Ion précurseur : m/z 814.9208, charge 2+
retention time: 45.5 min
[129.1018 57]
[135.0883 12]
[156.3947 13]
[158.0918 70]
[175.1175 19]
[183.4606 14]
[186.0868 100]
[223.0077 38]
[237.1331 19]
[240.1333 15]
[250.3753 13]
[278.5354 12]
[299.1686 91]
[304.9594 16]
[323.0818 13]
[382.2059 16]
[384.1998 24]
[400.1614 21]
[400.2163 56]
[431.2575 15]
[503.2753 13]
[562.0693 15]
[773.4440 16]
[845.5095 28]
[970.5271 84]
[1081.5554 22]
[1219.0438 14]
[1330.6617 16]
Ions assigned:
431.26 → y4+
970.53 → y9+
1330.66 → y12+
186.09 → b2+
299.17 → b3+
400.22 → b4+
129.10 → y1-H2O+
1081.56 → y10-NH3+
382.21 → b4-H2O+
158.09 → a2+
Putative IDs: {"NAITMQPQSVQGLNK": "good"}
Mods: none | Monoisotopic mass: 1627.8352 Da | Matched intensity: 63% | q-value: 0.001 | Source protein: Transcriptional activator GLI3 (Gli3, Q61602) | Position in protein: 56-70 | Measured neutral mass: 1627.827 Da | Residues whose order the peaks leave open: N1-A2, M5-Q6, P7-Q11, G12-K15

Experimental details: Sample origin: Mus musculus. Sample details: material: male germ cells; fraction: fraction 4. The protein sample was treated with trypsin for digestion. Acquired on Q Exactive HF with HCD.